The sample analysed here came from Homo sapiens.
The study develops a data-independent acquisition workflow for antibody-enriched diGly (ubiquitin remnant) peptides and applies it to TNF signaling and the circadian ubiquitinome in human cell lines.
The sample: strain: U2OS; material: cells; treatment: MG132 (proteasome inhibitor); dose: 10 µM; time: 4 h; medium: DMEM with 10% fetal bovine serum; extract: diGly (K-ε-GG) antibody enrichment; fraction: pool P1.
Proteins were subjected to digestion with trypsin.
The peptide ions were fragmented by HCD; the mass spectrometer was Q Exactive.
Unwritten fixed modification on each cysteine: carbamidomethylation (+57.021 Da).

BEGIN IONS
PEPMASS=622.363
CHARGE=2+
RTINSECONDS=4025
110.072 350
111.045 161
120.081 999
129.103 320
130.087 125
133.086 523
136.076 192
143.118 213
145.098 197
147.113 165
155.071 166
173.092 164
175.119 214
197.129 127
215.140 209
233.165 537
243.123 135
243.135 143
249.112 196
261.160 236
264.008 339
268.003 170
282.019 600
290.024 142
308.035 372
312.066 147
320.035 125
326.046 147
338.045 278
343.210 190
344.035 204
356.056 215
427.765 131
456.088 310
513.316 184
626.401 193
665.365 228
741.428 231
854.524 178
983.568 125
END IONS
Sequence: LFK[+114.0429]DLGLPAR (99%)
PTMs: a diglycine remnant of ubiquitin on K3
Molecular formula: C57H94N16O15
Bonds covered: 6 of 9
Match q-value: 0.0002
Source protein: Disco-interacting protein 2 homolog A (DIP2A, Q14689)
Position in protein: 1297-1306
Observed mass: 1242.711 Da
Residues whose order the peaks leave open: L1-F2, G6-L7, P8-A9
What each peak is: 120.081 [immonium F], 175.119 [y1], 233.165 [a2], 261.160 [b2], 343.210 [y3], 513.316 [y5], 626.401 [y6], 741.428 [y7], 983.568 [y8]